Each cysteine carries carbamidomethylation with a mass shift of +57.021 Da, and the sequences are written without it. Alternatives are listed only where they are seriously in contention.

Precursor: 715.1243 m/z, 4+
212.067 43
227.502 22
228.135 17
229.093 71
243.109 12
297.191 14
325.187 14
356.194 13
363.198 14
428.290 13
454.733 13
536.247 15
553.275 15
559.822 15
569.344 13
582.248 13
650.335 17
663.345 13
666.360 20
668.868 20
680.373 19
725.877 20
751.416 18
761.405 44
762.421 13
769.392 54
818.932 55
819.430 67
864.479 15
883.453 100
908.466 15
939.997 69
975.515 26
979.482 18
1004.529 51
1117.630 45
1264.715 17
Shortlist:
1. NNPGGLLNQAIEVSDAFLDKGEIVSTR, 99%
Bonds covered: 13 of 26 | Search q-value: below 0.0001 | Source protein: Carboxyl-terminal protease (Pden_2508, A1B501) | Residues: 240-266 | Species: Paracoccus denitrificans | Neutral mass: 2856.468 Da | Order not shown by the fragments: P3-L6, N8-Q9, D15-F17, D19-K20, G21-V24, S25-R27
Peaks accounted for: 363.20 y3; 761.41 y7; 1004.53 y9; 1117.63 y10; 725.88 y13²⁺; 769.39 y14²⁺; 818.93 y15²⁺; 883.45 y16²⁺; 940.00 y17²⁺; 975.52 y18²⁺; 229.09 b2; 553.28 b6; 666.36 b7; 908.47 b9; 979.48 b10; 212.07 b2-NH3; 536.25 b6-NH3; 228.14 LN internal; 243.11 NQ internal; 325.19 PGGL internal; 356.19 LNQ internal; 819.43 y15²⁺ M+1

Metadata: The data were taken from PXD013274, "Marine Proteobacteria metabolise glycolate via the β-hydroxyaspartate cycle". This sample is of Paracoccus denitrificans PD1222 origin. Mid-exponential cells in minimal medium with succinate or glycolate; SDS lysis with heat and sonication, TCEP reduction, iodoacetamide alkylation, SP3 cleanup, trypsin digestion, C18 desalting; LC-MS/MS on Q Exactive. Recorded for this sample: strain: PD1222; material: cells; time: mid-exponential phase; extract: SDS lysate, tryptic peptides (SP3). Proteins were proteolysed with trypsin. Data acquired on Q Exactive.